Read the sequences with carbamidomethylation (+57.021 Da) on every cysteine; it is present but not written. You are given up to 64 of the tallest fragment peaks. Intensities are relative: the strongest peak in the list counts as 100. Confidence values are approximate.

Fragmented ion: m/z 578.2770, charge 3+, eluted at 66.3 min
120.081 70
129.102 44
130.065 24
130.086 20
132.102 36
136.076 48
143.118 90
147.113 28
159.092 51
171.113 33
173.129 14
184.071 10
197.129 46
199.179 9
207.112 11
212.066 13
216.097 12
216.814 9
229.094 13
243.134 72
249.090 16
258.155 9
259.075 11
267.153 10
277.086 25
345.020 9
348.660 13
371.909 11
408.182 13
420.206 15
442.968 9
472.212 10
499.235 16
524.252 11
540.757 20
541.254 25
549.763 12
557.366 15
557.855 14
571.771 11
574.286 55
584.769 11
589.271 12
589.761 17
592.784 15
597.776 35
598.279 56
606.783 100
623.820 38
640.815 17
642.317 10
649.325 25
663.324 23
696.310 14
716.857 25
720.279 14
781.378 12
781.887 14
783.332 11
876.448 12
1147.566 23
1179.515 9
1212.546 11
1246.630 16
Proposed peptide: NNKDSHSLTTNIM(ox)EI
Estimated probability: 0.99
Modified residues: oxidation on M13
Elemental formula: C70H117N21O28S
Calculated monoisotopic mass: 1731.8098 Da
Bond coverage: 9 of 14
Protein: Fibrinogen alpha chain (FGA, P02671)
Protein positions: 98-112
Stretches of unproven order: K3-D4, S5-H6, L8-T9, M13-E14
Marked peaks: y1+ = 132.102, b2-NH3+ = 212.066, b2+ = 229.094, y2-H2O+ = 243.134, b6++ = 348.660, y3+ = 408.182, b4+ = 472.212, b9++ = 499.235, b10-H2O++ = 540.757, b10-NH3++ = 541.254, b10++ = 549.763, b11-H2O++ = 597.776, b11-NH3++ = 598.279, b11++ = 606.783, b12++ = 663.324, b6+ = 696.310, b7+ = 783.332, b11+ = 1212.546

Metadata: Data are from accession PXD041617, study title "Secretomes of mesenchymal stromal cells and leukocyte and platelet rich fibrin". The sample comes from Homo sapiens. Experimental condition: material: L-PRF conditioned medium; extract: conditioned medium, 3 kDa ultrafiltration. The proteins underwent trypsin digestion. Which instrument and fragmentation? LTQ Orbitrap Elite and HCD.